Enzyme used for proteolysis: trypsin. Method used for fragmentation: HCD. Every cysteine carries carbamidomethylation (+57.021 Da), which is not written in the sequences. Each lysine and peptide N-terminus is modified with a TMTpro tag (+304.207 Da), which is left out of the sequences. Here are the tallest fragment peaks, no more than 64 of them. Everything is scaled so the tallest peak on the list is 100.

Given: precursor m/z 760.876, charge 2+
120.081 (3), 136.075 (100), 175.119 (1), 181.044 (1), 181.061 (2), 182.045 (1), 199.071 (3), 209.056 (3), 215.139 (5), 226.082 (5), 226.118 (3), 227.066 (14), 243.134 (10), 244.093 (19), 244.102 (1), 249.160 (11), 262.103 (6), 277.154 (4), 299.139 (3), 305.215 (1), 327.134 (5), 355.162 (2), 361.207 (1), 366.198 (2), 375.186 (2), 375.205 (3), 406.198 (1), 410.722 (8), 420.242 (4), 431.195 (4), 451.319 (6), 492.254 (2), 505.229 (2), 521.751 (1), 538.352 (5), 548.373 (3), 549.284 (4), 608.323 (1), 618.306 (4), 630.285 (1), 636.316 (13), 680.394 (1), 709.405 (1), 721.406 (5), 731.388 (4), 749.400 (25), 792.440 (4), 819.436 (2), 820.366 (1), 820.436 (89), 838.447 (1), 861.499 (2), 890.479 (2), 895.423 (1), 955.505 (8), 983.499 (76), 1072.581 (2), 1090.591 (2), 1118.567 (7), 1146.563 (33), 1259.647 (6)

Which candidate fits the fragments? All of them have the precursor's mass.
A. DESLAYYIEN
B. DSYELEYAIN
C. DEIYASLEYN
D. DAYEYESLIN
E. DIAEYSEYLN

The answer is A. Matched fragment ions of the b and y series: 10 for A, 1 for B, 3 for C, 1 for D and 2 for E.

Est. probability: 0.99
What each peak is: 136.075 [immonium Y]; 215.139 [internal-IE-CO]; 243.134 [internal-IE]; 244.093 [y2-H2O]; 249.160 [internal-YI-CO]; 262.103 [y2]; 277.154 [internal-YI]; 299.139 [internal-YY-CO]; 305.215 [intact tag]; 327.134 [internal-YY]; 375.186 [y3]; 406.198 [internal-YIE]; 420.242 [b1]; 549.284 [b2]; 608.323 [a3]; 618.306 [b3-H2O]; 636.316 [b3]; 721.406 [a4]; 731.388 [b4-H2O]; 749.400 [b4]; 792.440 [a5]; 820.436 [b5]; 955.505 [a6]; 983.499 [b6]; 1118.567 [a7]; 1146.563 [b7]; 1259.647 [b8]